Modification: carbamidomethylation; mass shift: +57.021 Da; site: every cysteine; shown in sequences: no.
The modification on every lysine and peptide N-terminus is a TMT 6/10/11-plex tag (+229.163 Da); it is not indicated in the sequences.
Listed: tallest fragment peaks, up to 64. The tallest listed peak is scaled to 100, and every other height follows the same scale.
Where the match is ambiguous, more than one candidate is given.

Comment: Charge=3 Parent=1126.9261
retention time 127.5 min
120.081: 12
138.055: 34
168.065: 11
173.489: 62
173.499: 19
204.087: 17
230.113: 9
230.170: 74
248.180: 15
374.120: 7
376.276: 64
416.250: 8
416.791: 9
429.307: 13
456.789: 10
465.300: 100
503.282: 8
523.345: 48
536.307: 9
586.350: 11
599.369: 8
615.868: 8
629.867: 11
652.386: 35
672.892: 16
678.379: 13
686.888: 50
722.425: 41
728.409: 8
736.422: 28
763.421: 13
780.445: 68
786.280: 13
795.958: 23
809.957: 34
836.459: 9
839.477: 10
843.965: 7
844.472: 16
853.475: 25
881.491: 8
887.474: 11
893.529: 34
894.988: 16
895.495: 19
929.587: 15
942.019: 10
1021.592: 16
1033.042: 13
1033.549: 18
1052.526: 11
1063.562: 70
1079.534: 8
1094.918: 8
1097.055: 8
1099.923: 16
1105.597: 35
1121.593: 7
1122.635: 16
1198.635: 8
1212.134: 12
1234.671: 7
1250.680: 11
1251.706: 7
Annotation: {"376.276": "y1 +K", "523.345": "y2 +F", "652.386": "y3 +E", "780.445": "y4 +Q", "893.529": "y5 +I", "1021.592": "y6 +Q", "1122.635": "y7 +T", "929.587": "b4", "465.300": "b4²⁺", "586.350": "b7²⁺ +GAN", "629.867": "b8²⁺ +S", "686.888": "b9²⁺ +N", "736.422": "b10²⁺ +V", "809.957": "b11²⁺ +F", "853.475": "b12²⁺ +S", "763.421": "y4-NH3", "1052.526": "y15-NH3²⁺", "456.789": "b4-NH3²⁺", "678.379": "b9-NH3²⁺", "844.472": "b12-H2O²⁺", "1105.597": "precursor-CH4SO³⁺", "230.113": "QT internal", "120.081": "Imm-F", "230.170": "cleaved tag"}
Leading candidate: KRADGANSNVFSM[+15.9949]FEQTQIQEFK [99%]
PTMs: oxidation on M13
Molecular formula: C140[13C]12H239N36[15N]3O45S
Monoisotopic mass: 3377.7647 Da
Error: -2.4 ppm
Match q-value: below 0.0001
Precursor neutral mass: 3377.756 Da
Residues whose order the peaks leave open: K1-D4, G5-N7, M13-Q16

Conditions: The sample material stems from Sus scrofa domesticus. Experimental condition: strain: Large White; material: myocardial tissue. The peptides come from proteins digested with trypsin. Precursors were fragmented using HCD; instrument: Orbitrap Fusion.